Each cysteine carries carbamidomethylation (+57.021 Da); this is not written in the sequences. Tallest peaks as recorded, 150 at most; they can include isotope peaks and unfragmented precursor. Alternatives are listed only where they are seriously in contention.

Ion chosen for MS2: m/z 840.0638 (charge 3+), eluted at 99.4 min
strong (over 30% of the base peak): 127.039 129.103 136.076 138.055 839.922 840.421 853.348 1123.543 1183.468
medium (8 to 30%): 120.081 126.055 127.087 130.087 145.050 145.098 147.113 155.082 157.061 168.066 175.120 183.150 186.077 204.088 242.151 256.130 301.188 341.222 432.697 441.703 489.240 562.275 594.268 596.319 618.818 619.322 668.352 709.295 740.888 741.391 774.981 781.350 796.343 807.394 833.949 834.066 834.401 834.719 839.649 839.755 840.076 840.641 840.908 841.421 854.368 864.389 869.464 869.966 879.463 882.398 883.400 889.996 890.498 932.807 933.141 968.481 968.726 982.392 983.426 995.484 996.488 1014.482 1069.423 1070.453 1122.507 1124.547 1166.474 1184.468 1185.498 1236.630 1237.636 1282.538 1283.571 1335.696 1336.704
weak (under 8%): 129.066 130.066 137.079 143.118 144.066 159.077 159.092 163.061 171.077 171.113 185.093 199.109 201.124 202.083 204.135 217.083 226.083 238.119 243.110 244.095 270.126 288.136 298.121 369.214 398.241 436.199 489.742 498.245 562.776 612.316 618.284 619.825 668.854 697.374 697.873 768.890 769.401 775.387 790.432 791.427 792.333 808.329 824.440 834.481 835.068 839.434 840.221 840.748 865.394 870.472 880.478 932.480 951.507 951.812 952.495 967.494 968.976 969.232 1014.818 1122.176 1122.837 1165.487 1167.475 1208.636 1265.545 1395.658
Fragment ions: imm. Y (136.076), y11 (1183.468), b10 (1123.543), y8 (853.348), y11 isotope (1184.468), b9 (995.484), b8 (882.398), y10 (1069.423), b11 2+ (618.818), b11 (1236.630), b10 isotope (1124.547), y1 (175.120), y5 (594.268), b9-H2O 2+ (489.240), y12 (1282.538), y9 (982.392), b8-H2O (864.389), b8-H2O 2+ (432.697), b7 (781.350), b11 2+ isotope (619.322), b9 isotope (996.488), b12 (1335.696), b10 2+ (562.275), b8 isotope (883.400), b11 isotope (1237.636), b12 2+ (668.352), y6 (709.295), b12 isotope (1336.704), b8 2+ (441.703), internal-QLV (341.222), b12 2+ isotope (668.854), b8-H2O isotope (865.394), y3 (436.199), b14 2+ (768.890), a9 (967.494), b11 2+ 2nd isotope (619.825), a11 (1208.636), b10 2+ isotope (562.776), b9-H2O 2+ isotope (489.742), imm. Y isotope (137.079), b9 2+ (498.245), b6 (618.284)
Interpretation: RTDTGSYTIQLVNSEGSDSATCR
Confidence: very strong
Competing matches: none
PTMs: only the fixed ones | Chemical formula: C100H164N32O42S | Precursor error: +11.7 ppm | Explained intensity: 36% | Cleavages seen: 14 of 22 | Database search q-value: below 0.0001 | Neutral mass: 2517.170 Da | Residues the ladder does not order: R1-S6, G16-S17, S19-A20, T21-C22

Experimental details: Organism: Bombyx mori. Experimental condition: extract: HILIC glycopeptide enrichment, trypsin in-solution digest. Protease used: trypsin. The instrument in this experiment was Q Exactive HF; ions were fragmented by HCD.